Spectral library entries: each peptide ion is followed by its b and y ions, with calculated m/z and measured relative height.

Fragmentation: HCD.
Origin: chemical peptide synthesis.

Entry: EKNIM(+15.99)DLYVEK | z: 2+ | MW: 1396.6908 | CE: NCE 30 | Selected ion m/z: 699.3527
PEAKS
1140.561:1000 <y9+>;147.113:782 <y1+>;913.434:776 <y7+>;276.155:753 <y2+>;258.145:749 <b2+>;375.224:517 <y3+>;1026.518:507 <y8+>;372.188:431 <b3+>
634.831:428 <y10++>;651.371:422 <y5+>;538.287:420 <y4+>;766.398:379 <y6+>;1122.550:200 <b9+>;485.272:181 <b4+>;747.334:157 <b6+>;860.418:154 <b7+>
1023.482:151 <b8+>;1251.593:136 <b10+>;632.307:53 <b5+>;512.244:38 <b8++>;513.762:37 <y8++>
END

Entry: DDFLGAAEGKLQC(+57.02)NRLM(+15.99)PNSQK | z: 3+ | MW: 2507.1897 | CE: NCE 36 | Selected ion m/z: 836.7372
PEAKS
378.130:1000 <b3+>;231.061:661 <b2+>;573.299:518 <y5+>;1009.499:292 <y18++>;147.113:208 <y1+>;362.203:195 <y3+>;845.430:166 <y14++>;945.470:120 <y16++>
909.951:105 <y15++>;548.235:102 <b5+>;275.171:76 <y2+>;1066.041:66 <y19++>;619.272:65 <b6+>;491.214:62 <b4+>;980.988:57 <y17++>;752.872:50 <y12++>
476.246:42 <y4+>;816.919:40 <y13++>;696.330:40 <y11++>;720.334:39 <y6+>;1117.552:31 <b11+>;1263.593:26 <y10+>;632.300:25 <y10++>;833.419:19 <y7+>
1391.652:15 <y11+>;1181.549:14 <b21++>
END

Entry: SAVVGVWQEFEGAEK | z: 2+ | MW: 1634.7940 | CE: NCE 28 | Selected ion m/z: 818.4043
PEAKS
258.145:1000 <b3+>;1123.505:703 <y9+>;1279.595:625 <y11+>;414.235:403 <b5+>;937.426:286 <y8+>;159.076:207 <b2+>;404.214:206 <y4+>;809.368:201 <y7+>
513.303:174 <b6+>;1378.664:154 <y12+>;1222.574:153 <y10+>;357.213:145 <b4+>;680.325:114 <y6+>;533.257:108 <y5+>;689.836:107 <y12++>;147.113:89 <y1+>
562.256:79 <y9++>;276.155:45 <y2+>;827.441:30 <b8+>
END

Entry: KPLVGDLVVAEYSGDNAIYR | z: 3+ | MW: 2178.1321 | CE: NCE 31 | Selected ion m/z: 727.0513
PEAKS
895.427:1000 <y8+>;808.395:660 <y7+>;822.508:642 <b8+>;1121.656:472 <b11+>;1058.490:437 <y9+>;921.577:285 <b9+>;175.119:256 <y1+>;992.614:252 <b10+>
338.182:250 <y2+>;636.346:214 <y5+>;723.440:186 <b7+>;751.373:153 <y6+>;1187.533:123 <y10+>;226.155:110 <b2+>;411.758:95 <b8++>;829.425:91 <b16++>
529.749:88 <y9++>;461.292:84 <b9++>;451.266:79 <y3+>;610.356:72 <b6+>;339.239:65 <b3+>
END

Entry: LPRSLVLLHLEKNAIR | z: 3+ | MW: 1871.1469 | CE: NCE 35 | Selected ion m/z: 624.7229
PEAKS
892.598:1000 <b8+>;843.505:869 <y7+>;730.421:789 <y6+>;779.514:613 <b7+>;490.785:541 <y8++>;515.332:405 <b9++>;601.378:400 <y5+>;666.430:341 <b6+>
175.119:309 <y1+>;980.564:288 <y8+>;473.283:181 <y4+>;571.874:107 <b10++>;422.256:87 <y7++>;636.395:86 <b11++>;567.361:83 <b5+>;547.327:74 <y9++>
1029.657:73 <b9+>;390.261:72 <b7++>;1093.648:59 <y9+>;792.983:52 <b14++>;359.240:42 <y3+>;333.719:41 <b6++>;446.803:39 <b8++>;288.203:30 <y2+>
603.870:30 <y10++>;367.245:30 <b3+>;849.525:28 <b15++>;753.462:28 <y13++>;757.464:26 <b13++>;1206.732:21 <y10+>;700.443:20 <b12++>;454.277:19 <b4+>
301.193:16 <y5++>;653.404:14 <y11++>;365.714:12 <y6++>;880.039:11 <y15++>;1271.783:10 <b11+>
END

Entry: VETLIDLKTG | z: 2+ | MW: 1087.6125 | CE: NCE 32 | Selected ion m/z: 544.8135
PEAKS
229.118:1000 <b2+>;646.377:465 <y6+>;860.509:434 <y8+>;533.293:411 <y5+>;330.166:389 <b3+>;443.250:379 <b4+>;305.182:368 <y3+>;418.266:283 <y4+>
177.087:169 <y2+>;759.461:167 <y7+>;556.334:138 <b5+>;989.551:109 <y9+>;380.234:28 <y7++>;671.361:23 <b6+>;784.445:8 <b7+>;430.758:8 <y8++>
323.692:7 <y6++>
END

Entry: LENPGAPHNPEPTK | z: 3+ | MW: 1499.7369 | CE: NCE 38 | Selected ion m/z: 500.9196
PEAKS
345.213:1000 <y3+>;147.113:827 <y1+>;919.463:738 <y8+>;243.134:717 <b2+>;571.309:671 <y5+>;460.235:522 <y8++>;572.791:460 <y11++>;685.352:336 <y6+>
248.160:225 <y2+>;1047.522:180 <y10+>;411.709:169 <y7++>;822.410:125 <y7+>;524.265:89 <y10++>
END

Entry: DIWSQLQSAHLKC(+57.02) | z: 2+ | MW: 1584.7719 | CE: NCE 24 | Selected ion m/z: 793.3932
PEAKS
679.338:1000 <y11++>;1171.589:341 <y10+>;307.143:326 <y2+>;843.414:315 <y7+>;715.356:312 <y6+>;956.498:294 <y8+>;415.198:233 <b3+>;557.286:220 <y4+>
704.373:213 <b12++>;743.372:202 <b6+>;420.228:182 <y3+>;586.298:156 <y10++>;1279.643:152 <b11+>;179.048:134 <y1+>;502.230:132 <b4+>;1084.557:127 <y9+>
735.880:122 <y12++>;229.118:120 <b2+>;1166.559:118 <b10+>;628.324:108 <y5+>;630.288:100 <b5+>;1357.668:73 <y11+>;871.431:66 <b7+>;1407.738:45 <b12+>
958.463:34 <b8+>;1029.500:34 <b9+>;542.782:33 <y9++>
END